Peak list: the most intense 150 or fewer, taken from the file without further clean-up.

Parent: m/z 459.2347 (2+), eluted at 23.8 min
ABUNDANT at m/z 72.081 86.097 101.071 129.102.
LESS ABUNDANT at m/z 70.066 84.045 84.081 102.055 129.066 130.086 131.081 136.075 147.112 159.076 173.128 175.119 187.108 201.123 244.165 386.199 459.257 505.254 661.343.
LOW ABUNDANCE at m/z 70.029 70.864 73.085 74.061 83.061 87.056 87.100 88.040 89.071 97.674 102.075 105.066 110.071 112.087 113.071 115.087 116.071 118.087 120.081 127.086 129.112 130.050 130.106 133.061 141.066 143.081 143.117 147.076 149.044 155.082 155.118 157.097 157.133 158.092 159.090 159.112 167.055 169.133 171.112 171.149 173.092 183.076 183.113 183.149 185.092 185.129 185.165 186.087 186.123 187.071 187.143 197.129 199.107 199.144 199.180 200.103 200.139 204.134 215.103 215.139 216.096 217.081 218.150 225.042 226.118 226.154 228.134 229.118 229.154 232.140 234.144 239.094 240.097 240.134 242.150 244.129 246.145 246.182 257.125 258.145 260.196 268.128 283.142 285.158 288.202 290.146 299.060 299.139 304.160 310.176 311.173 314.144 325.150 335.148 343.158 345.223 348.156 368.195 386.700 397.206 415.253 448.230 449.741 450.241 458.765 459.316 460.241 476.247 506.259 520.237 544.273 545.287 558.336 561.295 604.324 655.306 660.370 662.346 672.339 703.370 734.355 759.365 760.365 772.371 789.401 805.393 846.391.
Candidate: GAQGVGLC(cam)R
Certainty: confident
Other possibilities: -
PTMs: carbamidomethylation on C8
Formula: C36H64N14O12S
Precursor error: -0.0 ppm
Bond coverage: 7 of 8
Measured neutral mass: 916.455 Da
Residues the ladder does not order: G1-A2
Marked peaks: 72.081 immonium V, 73.085 immonium V M+1, 84.045 immonium Q-NH3, 86.097 immonium L/I, 87.100 immonium L/I M+1, 101.071 a2, 102.075 a2 M+1, 112.087 immonium R-NH3, 129.066 b2, 129.112 immonium R, 158.092 y1-NH3, 175.119 y1, 240.097 b3-NH3, 257.125 b3, 314.144 b4, 335.148 y2, 448.230 y3, 505.254 y4, 506.259 y4 M+1, 604.324 y5, 661.343 y6, 662.346 y6 M+1, 772.371 y7-NH3, 789.401 y7

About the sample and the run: The protein sample was treated with trypsin for digestion. Peptides were fragmented with HCD and the spectra were recorded on Q Exactive Plus.